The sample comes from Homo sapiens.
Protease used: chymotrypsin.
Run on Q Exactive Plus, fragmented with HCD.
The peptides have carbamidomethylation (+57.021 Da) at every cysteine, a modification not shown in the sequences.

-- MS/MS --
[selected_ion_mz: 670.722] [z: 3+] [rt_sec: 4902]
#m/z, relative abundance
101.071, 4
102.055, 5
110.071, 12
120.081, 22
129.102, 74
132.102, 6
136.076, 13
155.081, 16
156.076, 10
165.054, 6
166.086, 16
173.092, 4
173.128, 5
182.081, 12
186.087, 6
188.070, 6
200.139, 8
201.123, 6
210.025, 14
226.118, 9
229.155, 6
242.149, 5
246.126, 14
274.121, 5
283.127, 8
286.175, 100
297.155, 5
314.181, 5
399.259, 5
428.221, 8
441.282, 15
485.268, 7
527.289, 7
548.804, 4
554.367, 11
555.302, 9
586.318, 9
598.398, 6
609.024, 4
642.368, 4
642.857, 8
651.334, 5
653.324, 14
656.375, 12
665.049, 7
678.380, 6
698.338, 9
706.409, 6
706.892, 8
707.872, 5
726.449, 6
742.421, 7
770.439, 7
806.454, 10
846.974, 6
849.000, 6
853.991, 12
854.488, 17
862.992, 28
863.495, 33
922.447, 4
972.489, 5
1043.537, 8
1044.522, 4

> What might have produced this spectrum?
- ANKNVKDAMAKIQAKIPGL	near certain

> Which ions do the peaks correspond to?
m/z 101.07: Imm-Q
m/z 132.10: y1
m/z 186.09: b2
m/z 274.12: AMA internal
m/z 286.18: y3
m/z 297.16: b3-NH3
m/z 314.18: b3
m/z 399.26: y4
m/z 428.22: b4
m/z 441.28: AKIQ internal
m/z 527.29: b5
m/z 586.32: b11++
m/z 598.40: y6
m/z 609.02: y17+++
m/z 642.86: b12++
m/z 665.05: prec-NH3+++
m/z 678.38: y13++
m/z 706.89: b13++
m/z 726.45: y7
m/z 806.45: b15++
m/z 849.00: y16++
m/z 853.99: b16-H2O++
m/z 854.49: b16-NH3++
m/z 862.99: b16++
m/z 863.50: b16++ 13C
m/z 972.49: b9
m/z 1043.54: b10